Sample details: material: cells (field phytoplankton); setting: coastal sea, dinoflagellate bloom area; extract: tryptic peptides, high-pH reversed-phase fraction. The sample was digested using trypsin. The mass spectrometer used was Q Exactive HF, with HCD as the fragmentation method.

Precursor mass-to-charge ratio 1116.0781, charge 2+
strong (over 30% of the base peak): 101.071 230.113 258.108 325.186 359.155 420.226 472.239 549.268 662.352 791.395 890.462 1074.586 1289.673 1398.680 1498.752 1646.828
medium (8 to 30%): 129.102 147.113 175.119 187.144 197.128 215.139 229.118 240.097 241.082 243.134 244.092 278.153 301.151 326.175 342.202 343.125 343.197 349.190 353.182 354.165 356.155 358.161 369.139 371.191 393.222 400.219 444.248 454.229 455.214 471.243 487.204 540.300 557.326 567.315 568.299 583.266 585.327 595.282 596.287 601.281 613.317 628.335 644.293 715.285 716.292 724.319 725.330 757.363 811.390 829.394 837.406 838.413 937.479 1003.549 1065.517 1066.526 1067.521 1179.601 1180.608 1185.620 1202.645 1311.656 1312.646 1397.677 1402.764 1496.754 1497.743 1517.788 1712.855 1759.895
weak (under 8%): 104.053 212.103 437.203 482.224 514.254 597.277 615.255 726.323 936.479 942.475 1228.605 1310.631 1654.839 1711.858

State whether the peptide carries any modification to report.
No, there is none to report.

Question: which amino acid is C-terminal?
It is lysine (K).

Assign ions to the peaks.
147.11 -> y1; 278.15 -> y2; 349.19 -> y3; 420.23 -> y4; 549.27 -> y5; 662.35 -> y6; 791.40 -> y7; 890.46 -> y8; 1003.55 -> y9; 1074.59 -> y10; 1202.65 -> y11; 1289.67 -> y12; 1402.76 -> y13; 1517.79 -> y14; 1646.83 -> y15; 215.14 -> b2; 343.20 -> b3; 472.24 -> b4; 585.33 -> b5; 829.39 -> b7; 942.48 -> b8; 1228.61 -> b11; 129.10 -> y1-H2O; 1185.62 -> y11-NH3; 197.13 -> b2-H2O; 325.19 -> b3-H2O; 454.23 -> b4-H2O; 455.21 -> b4-NH3; 567.32 -> b5-H2O; 568.30 -> b5-NH3; 811.39 -> b7-H2O; 187.14 -> a2; 444.25 -> a4; 557.33 -> a5; 212.10 -> int(TQ-H2O); 229.12 -> int(DL); 230.11 -> int(TQ); 240.10 -> int(QE-H2O); 243.13 -> int(EI); 258.11 -> int(QE); 342.20 -> int(IVE); 353.18 -> int(QEI-H2O); 358.16 -> int(IED); 359.16 -> int(TQE); 371.19 -> int(QEI); 400.22 -> int(LSQA); 471.24 -> int(IEDL); 487.20 -> int(EIED); 101.07 -> imm(Q); 104.05 -> imm(M)

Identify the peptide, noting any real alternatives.
LTQEIEDLSQAIVEIEAAMK - 0.99

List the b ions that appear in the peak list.
b2, b3, b4, b5, b7, b8 and b11.

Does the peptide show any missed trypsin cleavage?
Missed sites: 0.

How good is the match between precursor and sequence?
The calculated m/z is 1116.0774, so the error is +0.6 ppm.